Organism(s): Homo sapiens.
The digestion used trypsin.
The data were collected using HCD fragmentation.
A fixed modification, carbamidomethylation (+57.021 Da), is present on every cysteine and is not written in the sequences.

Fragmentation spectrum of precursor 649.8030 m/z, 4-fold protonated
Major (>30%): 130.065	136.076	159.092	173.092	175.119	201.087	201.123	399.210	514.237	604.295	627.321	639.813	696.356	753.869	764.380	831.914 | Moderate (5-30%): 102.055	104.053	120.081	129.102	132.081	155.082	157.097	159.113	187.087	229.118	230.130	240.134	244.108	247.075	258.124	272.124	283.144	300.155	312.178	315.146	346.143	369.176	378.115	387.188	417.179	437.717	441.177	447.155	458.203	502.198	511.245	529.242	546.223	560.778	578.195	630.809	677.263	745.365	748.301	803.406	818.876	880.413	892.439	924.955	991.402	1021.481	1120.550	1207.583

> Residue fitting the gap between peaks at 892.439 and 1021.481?
A gap of 129.042 fits glutamate (E), residue mass 129.043.

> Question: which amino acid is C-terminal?
Arginine, written R.

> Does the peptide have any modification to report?
Yes, list deamidation on N20.

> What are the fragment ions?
{"y1 +R": 175.119, "y2 +H": 312.178, "y3 +S": 399.210, "y4 +N[Deamidated]": 514.237, "y5 +I": 627.321, "y6 +H": 764.380, "y7 +Q": 892.439, "y8 +E": 1021.481, "y8(2+)": 511.245, "y9 +V": 1120.550, "y9(2+)": 560.778, "y10 +S": 1207.583, "y10(2+)": 604.295, "y11(2+) +A": 639.813, "y12(2+) +L": 696.356, "y13(2+) +D": 753.869, "y14(2+) +V": 803.406, "y15(2+) +G": 831.914, "y16(2+) +W": 924.955, "b2 +AE": 201.087, "b4 +MD": 447.155, "b5 +M": 578.195, "b6 +V": 677.263, "b7 +A": 748.301, "b9 +WG": 991.402, "y7-H2O(2+)": 437.717, "y11-H2O(2+)": 630.809, "a2": 173.092, "internal GV-CO": 129.102, "internal GV": 157.097, "internal DL-CO": 201.123, "internal DL": 229.118, "internal AW-CO": 230.130, "internal WG": 244.108, "internal MD": 247.075, "internal AW": 258.124, "internal GVD": 272.124, "internal DLA": 300.155, "internal AWG": 315.146, "internal DMV": 346.143, "internal MDM": 378.115, "internal DLAS": 387.188, "internal DMVA": 417.179, "internal WGVD": 458.203, "imm(E)": 102.055, "imm(M)": 104.053, "imm(W)": 159.092}

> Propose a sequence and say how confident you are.
- AEMDMVAWGVDLASVEQHIN[Deamidated]SHR, probability 99%

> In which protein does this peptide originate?
Desmoplakin (DSP, P15924), residues 200 to 222.

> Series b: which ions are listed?
b2, b4, b5, b6, b7 and b9.